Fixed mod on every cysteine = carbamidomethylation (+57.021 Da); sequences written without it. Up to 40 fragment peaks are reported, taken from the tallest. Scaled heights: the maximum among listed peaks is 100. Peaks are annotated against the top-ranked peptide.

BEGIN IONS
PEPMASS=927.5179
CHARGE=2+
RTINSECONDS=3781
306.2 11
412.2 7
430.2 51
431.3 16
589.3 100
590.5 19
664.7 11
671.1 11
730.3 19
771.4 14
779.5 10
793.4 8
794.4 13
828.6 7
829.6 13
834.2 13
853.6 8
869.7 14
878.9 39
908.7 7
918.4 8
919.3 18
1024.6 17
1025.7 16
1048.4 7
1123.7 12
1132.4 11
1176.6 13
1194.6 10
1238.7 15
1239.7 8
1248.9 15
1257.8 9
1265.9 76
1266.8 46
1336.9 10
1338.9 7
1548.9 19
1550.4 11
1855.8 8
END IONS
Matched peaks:
y2 +RM 306.2
y5 +APD 589.3
y13^2 664.7
b13 1265.9
b14 +A 1336.9
b16 +PD 1548.9
b13-NH3 1248.9
parent-H2O^2 918.4
y5 13C 590.5
b13 13C 1266.8
What it could be:
- RVLGTGLGLLGIDAPDRM: possible, 60%
Measured neutral mass: 1853.021 Da

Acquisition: This sample is of Cutibacterium granulosum DSM 20700 origin. Protease for the digest: trypsin. Setup: Orbitrap Fusion Lumos, CID. Fragment masses are of low resolution, good to about 0.5 m/z.